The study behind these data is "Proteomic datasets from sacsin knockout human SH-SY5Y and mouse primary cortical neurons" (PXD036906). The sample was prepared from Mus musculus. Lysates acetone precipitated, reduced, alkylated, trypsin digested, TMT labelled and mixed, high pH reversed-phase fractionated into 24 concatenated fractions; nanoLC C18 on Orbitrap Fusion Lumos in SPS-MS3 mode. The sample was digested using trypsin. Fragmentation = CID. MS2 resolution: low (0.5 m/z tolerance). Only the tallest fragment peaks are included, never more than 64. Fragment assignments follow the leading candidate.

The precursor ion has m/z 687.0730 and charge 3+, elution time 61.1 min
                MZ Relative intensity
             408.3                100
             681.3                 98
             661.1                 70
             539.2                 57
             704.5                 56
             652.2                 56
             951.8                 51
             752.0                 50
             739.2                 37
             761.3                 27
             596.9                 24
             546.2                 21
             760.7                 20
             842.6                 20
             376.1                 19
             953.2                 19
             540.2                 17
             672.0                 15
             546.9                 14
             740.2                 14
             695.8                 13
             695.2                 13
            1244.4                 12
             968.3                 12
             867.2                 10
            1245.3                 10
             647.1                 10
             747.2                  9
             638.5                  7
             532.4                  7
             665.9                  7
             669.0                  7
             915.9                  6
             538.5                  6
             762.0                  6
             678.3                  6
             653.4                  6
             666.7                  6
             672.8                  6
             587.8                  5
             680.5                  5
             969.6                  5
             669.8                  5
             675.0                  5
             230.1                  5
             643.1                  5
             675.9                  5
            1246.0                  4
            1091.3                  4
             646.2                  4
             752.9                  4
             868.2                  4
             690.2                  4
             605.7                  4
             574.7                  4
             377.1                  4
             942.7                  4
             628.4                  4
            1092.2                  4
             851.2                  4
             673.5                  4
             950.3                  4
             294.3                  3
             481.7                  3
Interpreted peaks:
376.1,y1
377.1,y1 13C
408.3,b3^2
481.7,b4^2
539.2,y2
540.2,y2 13C
546.2,b5^2
596.9,b6^2
652.2,y3
653.4,y3 13C
661.1,b7^2
695.2,b8-H2O^2
704.5,b8^2
739.2,y4
740.2,y4 13C
752.0,b9-H2O^2
761.3,b9^2
842.6,b10^2
867.2,y5
868.2,y5 13C
950.3,y6-H2O
968.3,y6
1091.3,b5
1244.4,y8
1245.3,y8 13C
Proposed sequence: [TMT6plex]-K[TMT6plex]LDFETQSLYK[TMT6plex], very high, 99%
Modifications: a TMT 6/10/11-plex tag on the N-terminus, a TMT 6/10/11-plex tag on K1 and a TMT 6/10/11-plex tag on K11 | Molecular formula: C87[13C]12H158N17[15N]3O26 | Theoretical neutral mass: 2058.1970 Da | Precursor mass error: +0.1 ppm | Matched intensity: 62% | Species: Mus musculus | Stretches of unproven order: K1-D3